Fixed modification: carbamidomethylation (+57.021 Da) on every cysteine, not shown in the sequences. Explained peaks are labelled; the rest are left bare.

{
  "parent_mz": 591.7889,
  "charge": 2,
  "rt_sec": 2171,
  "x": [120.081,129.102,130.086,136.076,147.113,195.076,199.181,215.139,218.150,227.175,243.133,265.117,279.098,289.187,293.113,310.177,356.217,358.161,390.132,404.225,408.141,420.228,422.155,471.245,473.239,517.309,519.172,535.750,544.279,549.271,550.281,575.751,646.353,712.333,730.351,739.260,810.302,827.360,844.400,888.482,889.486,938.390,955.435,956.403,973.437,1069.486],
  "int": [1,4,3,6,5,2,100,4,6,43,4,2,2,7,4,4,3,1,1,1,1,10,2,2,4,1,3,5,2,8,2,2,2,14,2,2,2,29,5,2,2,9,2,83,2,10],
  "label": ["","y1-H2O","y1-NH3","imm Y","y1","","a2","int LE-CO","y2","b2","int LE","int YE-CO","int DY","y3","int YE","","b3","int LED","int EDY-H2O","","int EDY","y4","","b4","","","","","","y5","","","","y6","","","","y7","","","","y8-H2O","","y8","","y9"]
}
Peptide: LLEDYEMAAK
Est. probability: 0.99
Other contenders: n/a
Modified residues: none; Elemental formula: C52H83N11O18S; Theoretical neutral mass: 1181.5638 Da; Intensity explained: 88%; Protein: N-alpha-acetyltransferase 15, NatA auxiliary subunit (NAA15, Q9BXJ9); Residues: 160-169; Organism: Homo sapiens; Observed mass: 1181.563 Da; Residues whose order the peaks leave open: none

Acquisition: The sample comes from Homo sapiens. Fragmentation technique: HCD.